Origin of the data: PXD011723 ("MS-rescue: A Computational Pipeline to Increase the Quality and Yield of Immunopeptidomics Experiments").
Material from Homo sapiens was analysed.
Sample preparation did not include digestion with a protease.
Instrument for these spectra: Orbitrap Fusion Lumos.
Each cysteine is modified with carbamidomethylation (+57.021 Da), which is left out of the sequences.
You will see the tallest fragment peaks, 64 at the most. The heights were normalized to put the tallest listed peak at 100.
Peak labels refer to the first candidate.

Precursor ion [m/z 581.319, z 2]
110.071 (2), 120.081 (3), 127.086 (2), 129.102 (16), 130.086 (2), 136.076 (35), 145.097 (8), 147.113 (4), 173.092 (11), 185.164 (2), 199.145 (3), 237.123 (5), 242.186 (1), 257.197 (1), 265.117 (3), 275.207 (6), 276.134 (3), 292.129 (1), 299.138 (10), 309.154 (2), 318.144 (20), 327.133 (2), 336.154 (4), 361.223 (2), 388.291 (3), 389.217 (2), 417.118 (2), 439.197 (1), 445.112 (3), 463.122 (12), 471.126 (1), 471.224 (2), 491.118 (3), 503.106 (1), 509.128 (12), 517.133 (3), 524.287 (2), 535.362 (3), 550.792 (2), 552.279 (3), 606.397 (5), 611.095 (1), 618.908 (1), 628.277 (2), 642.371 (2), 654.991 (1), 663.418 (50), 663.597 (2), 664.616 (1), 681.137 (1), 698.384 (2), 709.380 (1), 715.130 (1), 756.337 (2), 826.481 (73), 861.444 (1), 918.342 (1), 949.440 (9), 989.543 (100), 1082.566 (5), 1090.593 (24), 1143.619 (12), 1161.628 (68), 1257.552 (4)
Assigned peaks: {"147.113": "y1 +K", "275.207": "y2 +K", "388.291": "y3 +I", "535.362": "y4 +F", "606.397": "y5 +A", "663.418": "y6 +G", "826.481": "y7 +Y", "989.543": "y8 +Y", "1090.593": "y9 +T", "173.092": "b2 +AT", "336.154": "b3 +Y", "129.102": "y1-H2O", "130.086": "y1-NH3", "257.197": "y2-H2O", "318.144": "b3-H2O", "756.337": "b7-H2O", "145.097": "a2", "1161.628": "precursor", "237.123": "internal TY-CO", "242.186": "internal IK", "265.117": "internal TY", "276.134": "internal GAF", "292.129": "internal YGA", "299.138": "internal YY-CO", "327.133": "internal YY", "389.217": "internal GAFI", "439.197": "internal YGAF", "120.081": "imm. F", "136.076": "imm. Y"}
Sequence: ATYYGAFIKK
Certainty: almost certain, 99%
Could also be: none found
Modified residues: none; Monoisotopic mass: 1160.6230 Da; Intensity explained: 81%; Cleavages seen: 9 of 9; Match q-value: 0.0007; Order not shown by the fragments: none